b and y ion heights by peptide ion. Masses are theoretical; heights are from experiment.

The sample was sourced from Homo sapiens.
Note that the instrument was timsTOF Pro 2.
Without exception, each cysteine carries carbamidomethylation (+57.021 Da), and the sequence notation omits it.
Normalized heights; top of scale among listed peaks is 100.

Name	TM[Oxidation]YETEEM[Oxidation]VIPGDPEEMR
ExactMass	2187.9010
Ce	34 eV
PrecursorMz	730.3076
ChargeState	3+
m/z: 417.177 Int.: 54 y7(2+)
m/z: 571.779 Int.: 69 y10(2+)
m/z: 771.287 Int.: 83 b6
m/z: 900.329 Int.: 100 b7
m/z: 1044.434 Int.: 58 y17(2+)

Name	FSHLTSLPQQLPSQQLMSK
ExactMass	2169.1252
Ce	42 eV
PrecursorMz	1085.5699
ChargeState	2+
m/z: 485.251 Int.: 52 b4
m/z: 586.298 Int.: 40 b5
m/z: 673.330 Int.: 100 b6
m/z: 734.387 Int.: 88 y6
m/z: 786.414 Int.: 83 b7
m/z: 918.471 Int.: 75 y8
m/z: 1031.555 Int.: 14 y9
m/z: 1159.614 Int.: 30 y10
m/z: 1252.668 Int.: 71 b11
m/z: 1384.725 Int.: 16 y12

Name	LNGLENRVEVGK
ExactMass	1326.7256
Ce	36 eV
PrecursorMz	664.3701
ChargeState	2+
m/z: 285.156 Int.: 94 b3
m/z: 303.203 Int.: 79 y3
m/z: 398.240 Int.: 50 b4
m/z: 432.245 Int.: 45 y4
m/z: 527.282 Int.: 9 b5
m/z: 531.314 Int.: 42 y5
m/z: 801.458 Int.: 100 y7
m/z: 896.495 Int.: 81 b8
m/z: 930.500 Int.: 12 y8
m/z: 1025.537 Int.: 71 b9
m/z: 1043.584 Int.: 47 y9
m/z: 1100.606 Int.: 87 y10
m/z: 1124.606 Int.: 68 b10
m/z: 1181.627 Int.: 20 b11
m/z: 1214.649 Int.: 14 y11

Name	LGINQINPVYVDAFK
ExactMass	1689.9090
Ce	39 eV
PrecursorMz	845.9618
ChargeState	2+
m/z: 398.240 Int.: 100 b4
m/z: 480.245 Int.: 92 y4
m/z: 526.298 Int.: 82 b5
m/z: 579.314 Int.: 47 y5
m/z: 639.382 Int.: 78 b6
m/z: 742.377 Int.: 72 y6
m/z: 753.425 Int.: 86 b7
m/z: 841.445 Int.: 43 y7
m/z: 850.478 Int.: 88 b8
m/z: 938.498 Int.: 87 y8
m/z: 949.547 Int.: 87 b9
m/z: 1052.541 Int.: 95 y9
m/z: 1165.625 Int.: 78 y10
m/z: 1293.684 Int.: 25 y11

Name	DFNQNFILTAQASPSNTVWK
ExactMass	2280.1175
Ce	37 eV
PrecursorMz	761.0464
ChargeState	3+
m/z: 333.192 Int.: 62 y2
m/z: 377.146 Int.: 20 b3
m/z: 416.222 Int.: 63 y7(2+)
m/z: 459.738 Int.: 52 y8(2+)
m/z: 533.308 Int.: 30 y4
m/z: 619.247 Int.: 59 b5
m/z: 647.351 Int.: 30 y5
m/z: 734.383 Int.: 24 y6
m/z: 766.315 Int.: 73 b6
m/z: 831.436 Int.: 66 y7
m/z: 879.400 Int.: 69 b7
m/z: 918.468 Int.: 23 y8
m/z: 989.505 Int.: 100 y9
m/z: 992.484 Int.: 36 b8
m/z: 1083.553 Int.: 53 y19(2+)
m/z: 1093.531 Int.: 45 b9
m/z: 1117.564 Int.: 45 y10
m/z: 1188.601 Int.: 72 y11
m/z: 1289.648 Int.: 45 y12
m/z: 1402.733 Int.: 53 y13

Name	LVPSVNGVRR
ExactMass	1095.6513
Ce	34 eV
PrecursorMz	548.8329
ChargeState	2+
m/z: 430.288 Int.: 94 y3
m/z: 487.310 Int.: 83 y4
m/z: 601.353 Int.: 43 y5
m/z: 700.421 Int.: 100 y6
m/z: 787.453 Int.: 59 y7
m/z: 884.506 Int.: 59 y8
m/z: 983.574 Int.: 38 y9

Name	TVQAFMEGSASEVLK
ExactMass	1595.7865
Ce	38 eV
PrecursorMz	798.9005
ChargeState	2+
m/z: 329.182 Int.: 91 b3
m/z: 400.219 Int.: 13 b4
m/z: 547.287 Int.: 14 b5
m/z: 575.340 Int.: 100 y5
m/z: 646.377 Int.: 13 y6
m/z: 733.409 Int.: 28 y7
m/z: 790.430 Int.: 47 y8
m/z: 807.371 Int.: 44 b7
m/z: 919.473 Int.: 34 y9
m/z: 1050.514 Int.: 97 y10
m/z: 1197.582 Int.: 46 y11
m/z: 1268.619 Int.: 11 y12

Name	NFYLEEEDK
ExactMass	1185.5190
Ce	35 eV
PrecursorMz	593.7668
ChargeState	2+
m/z: 262.140 Int.: 100 y2
m/z: 538.266 Int.: 49 b4
m/z: 649.268 Int.: 36 y5
m/z: 667.309 Int.: 33 b5
m/z: 762.352 Int.: 34 y6
m/z: 925.394 Int.: 51 b7
m/z: 925.415 Int.: 7 y7
m/z: 1072.483 Int.: 58 y8

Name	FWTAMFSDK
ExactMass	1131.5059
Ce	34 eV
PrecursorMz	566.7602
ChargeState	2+
m/z: 262.140 Int.: 73 y2
m/z: 334.155 Int.: 21 b2
m/z: 349.172 Int.: 90 y3
m/z: 496.240 Int.: 100 y4
m/z: 627.281 Int.: 30 y5
m/z: 698.318 Int.: 54 y6
m/z: 799.365 Int.: 66 y7
m/z: 985.445 Int.: 22 y8

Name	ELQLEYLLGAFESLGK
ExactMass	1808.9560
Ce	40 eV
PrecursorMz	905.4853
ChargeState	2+
m/z: 317.218 Int.: 31 y3
m/z: 371.193 Int.: 81 b3
m/z: 404.250 Int.: 26 y4
m/z: 484.277 Int.: 60 b4
m/z: 533.293 Int.: 13 y5
m/z: 613.319 Int.: 36 b5
m/z: 680.361 Int.: 74 y6
m/z: 751.398 Int.: 26 y7
m/z: 776.383 Int.: 52 b6
m/z: 808.420 Int.: 100 y8
m/z: 889.467 Int.: 10 b7
m/z: 921.504 Int.: 45 y9
m/z: 1002.551 Int.: 35 b8
m/z: 1034.588 Int.: 26 y10
m/z: 1059.572 Int.: 17 b9
m/z: 1197.651 Int.: 51 y11
m/z: 1326.694 Int.: 38 y12
m/z: 1439.778 Int.: 36 y13

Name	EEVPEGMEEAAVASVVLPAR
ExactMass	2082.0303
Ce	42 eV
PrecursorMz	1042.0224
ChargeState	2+
m/z: 343.209 Int.: 98 y3
m/z: 456.293 Int.: 42 y4
m/z: 555.361 Int.: 59 y5
m/z: 584.256 Int.: 62 b5
m/z: 654.430 Int.: 62 y6
m/z: 741.462 Int.: 73 y7
m/z: 772.318 Int.: 78 b7
m/z: 812.499 Int.: 100 y8
m/z: 901.361 Int.: 16 b8
m/z: 911.567 Int.: 94 y9
m/z: 982.604 Int.: 47 y10
m/z: 1053.641 Int.: 30 y11
m/z: 1101.440 Int.: 69 b10
m/z: 1172.478 Int.: 48 b11
m/z: 1182.684 Int.: 14 y12
m/z: 1271.546 Int.: 86 b12
m/z: 1311.727 Int.: 53 y13
m/z: 1627.752 Int.: 14 b16